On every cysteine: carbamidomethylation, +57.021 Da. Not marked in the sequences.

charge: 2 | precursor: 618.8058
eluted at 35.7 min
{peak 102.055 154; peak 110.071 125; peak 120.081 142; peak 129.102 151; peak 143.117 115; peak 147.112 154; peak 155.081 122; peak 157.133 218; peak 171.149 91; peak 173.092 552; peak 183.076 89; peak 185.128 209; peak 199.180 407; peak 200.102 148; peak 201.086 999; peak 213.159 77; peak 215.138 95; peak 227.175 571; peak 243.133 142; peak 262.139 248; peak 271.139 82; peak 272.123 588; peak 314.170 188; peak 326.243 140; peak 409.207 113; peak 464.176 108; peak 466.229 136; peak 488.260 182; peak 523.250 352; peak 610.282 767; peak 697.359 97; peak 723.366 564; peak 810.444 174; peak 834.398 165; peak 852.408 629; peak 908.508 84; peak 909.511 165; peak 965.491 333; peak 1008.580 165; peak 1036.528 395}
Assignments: y1 +K (147.112) | y2 +D (262.139) | y3 +F (409.207) | y4 +G (466.229) | y5 +G (523.250) | y6 +S (610.282) | y7 +I (723.366) | y8 +E (852.408) | y9 +L (965.491) | y10 +A (1036.528) | b2 +AQ(+0.98) (201.086) | b3 +A (272.123) | y1-H2O (129.102) | y8-H2O (834.398) | b2-H2O (183.076) | a2 (173.092) | AL-CO internal (157.133) | AL internal (185.128) | LE-CO internal (215.138) | LE internal (243.133) | Q(+0.98)AL internal (314.170) | imm. E (102.055) | imm. F (120.081)
Candidates, best first:
1. AQ(+0.98)ALEISGGFDK: firm
Mods: deamidation on Q2
Chemical formula: C54H85N13O20
Cleavages seen: 10 of 11
Protein match: Serum paraoxonase/lactonase 3 (PON3, Q15166)
Residues: 97-108
Order not shown by the fragments: A1-Q2

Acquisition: Origin (species): Homo sapiens. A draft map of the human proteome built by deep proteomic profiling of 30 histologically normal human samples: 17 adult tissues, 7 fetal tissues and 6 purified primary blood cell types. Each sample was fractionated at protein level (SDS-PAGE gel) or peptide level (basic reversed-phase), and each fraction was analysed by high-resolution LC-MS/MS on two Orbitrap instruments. Digestion of the proteins employed trypsin. The technique used to fragment the peptides was HCD.